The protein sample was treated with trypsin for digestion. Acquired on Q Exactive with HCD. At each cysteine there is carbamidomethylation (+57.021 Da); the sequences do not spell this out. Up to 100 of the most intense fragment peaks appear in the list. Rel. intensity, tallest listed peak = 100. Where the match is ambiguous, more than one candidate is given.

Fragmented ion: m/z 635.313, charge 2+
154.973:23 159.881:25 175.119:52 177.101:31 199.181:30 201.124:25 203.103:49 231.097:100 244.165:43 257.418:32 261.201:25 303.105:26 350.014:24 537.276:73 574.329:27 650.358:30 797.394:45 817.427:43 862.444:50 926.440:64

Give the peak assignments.
y1 +R = 175.119, y4 +SQF = 537.276, y5 +L = 650.358, y6 +M(+15.99) = 797.394, y7 +E = 926.440, b2 +TE = 231.097, y7-64 = 862.444, a2 = 203.103, int LS = 201.124

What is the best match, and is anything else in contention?
1. TEIEM(+15.99)LSQFR - 99%

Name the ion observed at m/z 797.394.
Identity of m/z 797.394: y6 - the last 6 residues (MLSQFR), charge 1+.

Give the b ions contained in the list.
b2.

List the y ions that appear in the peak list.
y1, y4, y5, y6 and y7.

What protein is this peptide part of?
Receptor-like protein kinase HERK 1 (LOC104230797, A0A1U7WTR6, Nicotiana sylvestris), residues 540 to 549; it is shared, with other genes numbering 9.